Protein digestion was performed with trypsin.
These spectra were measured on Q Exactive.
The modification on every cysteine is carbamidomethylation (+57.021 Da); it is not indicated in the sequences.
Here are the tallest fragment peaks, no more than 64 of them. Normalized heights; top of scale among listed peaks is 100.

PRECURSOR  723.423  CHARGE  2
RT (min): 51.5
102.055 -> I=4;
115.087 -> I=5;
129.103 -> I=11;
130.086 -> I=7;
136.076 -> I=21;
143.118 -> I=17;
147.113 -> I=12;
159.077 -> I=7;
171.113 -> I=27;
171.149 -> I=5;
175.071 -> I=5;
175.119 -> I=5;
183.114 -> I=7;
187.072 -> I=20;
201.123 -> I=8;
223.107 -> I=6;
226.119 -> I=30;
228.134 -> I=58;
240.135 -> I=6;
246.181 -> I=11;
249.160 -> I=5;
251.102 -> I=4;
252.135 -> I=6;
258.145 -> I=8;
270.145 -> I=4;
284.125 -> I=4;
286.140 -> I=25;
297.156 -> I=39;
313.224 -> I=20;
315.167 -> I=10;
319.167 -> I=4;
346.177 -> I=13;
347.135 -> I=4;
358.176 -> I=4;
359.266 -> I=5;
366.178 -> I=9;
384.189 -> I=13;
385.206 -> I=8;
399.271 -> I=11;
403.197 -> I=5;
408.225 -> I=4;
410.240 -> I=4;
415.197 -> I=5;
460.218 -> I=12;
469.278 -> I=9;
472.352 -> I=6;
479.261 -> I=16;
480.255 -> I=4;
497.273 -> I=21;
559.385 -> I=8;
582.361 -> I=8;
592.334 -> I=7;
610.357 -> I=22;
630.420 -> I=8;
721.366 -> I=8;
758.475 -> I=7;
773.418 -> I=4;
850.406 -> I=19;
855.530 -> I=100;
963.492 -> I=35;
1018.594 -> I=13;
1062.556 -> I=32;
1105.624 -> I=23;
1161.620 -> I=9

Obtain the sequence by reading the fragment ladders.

Taking the precursor at m/z 723.423 with its charge of 2+, we get a neutral mass of 1444.831 Da.

y ions in order from the C-terminus, measured from water plus a proton (19.018):
y1 147.113: +128.095 = K
y2 246.181: +99.068 = V
y3 359.266: +113.085 = L/I
y4 472.352: +113.086 = L/I
y5 559.385: +87.033 = S
y6 630.420: +71.035 = A
y7 758.475: +128.055 = Q
y8 855.530: +97.055 = P
y9 1018.594: +163.064 = Y
y10 1105.624: +87.030 = S
Subtracting the last y ion from MH+: 340.21 = residues not identified by this step

b-ion series, N-terminus onward, starting at 1.007 (a proton):
b2 171.113: +170.106 = a gap that fits A + V, or G + L/I (order open)
b3 228.134: +57.021 = G

Joining the ladders at b 228.134 and y 1105.624: 113.09 = L/I

Sequence with mass gaps: (170.106 Da)GLSYPQASLLVK. Each L may be isoleucine.

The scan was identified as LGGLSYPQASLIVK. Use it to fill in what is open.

170.106 Da is LG, whose residues add up to 170.106.
Its calculated mass is 1444.829 Da, and the precursor gives 1444.831.

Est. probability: 99%
Ions assigned:
129.103	y1-H2O
130.086	y1-NH3
136.076	imm Y
143.118	a2
147.113	y1
171.113	b2
228.134	b3
240.135	internal-GLS-H2O
246.181	y2
258.145	internal-GLS
297.156	internal-PQA
315.167	internal-GGLS
359.266	y3
384.189	internal-PQAS
410.240	b5-H2O
460.218	internal-YPQA
472.352	y4
497.273	internal-PQASL
559.385	y5
610.357	internal-PQASLI
630.420	y6
758.475	y7
855.530	y8
1018.594	y9
1105.624	y10
Likely interfering peptide: GEVVVIEENFGVR, charge 2, m/z 723.88; its peaks: y1 175.119, b2 187.072, b3 286.140, b4 385.206, y6 721.366, y7 850.406, y8 963.492, y9 1062.556, y10 1161.620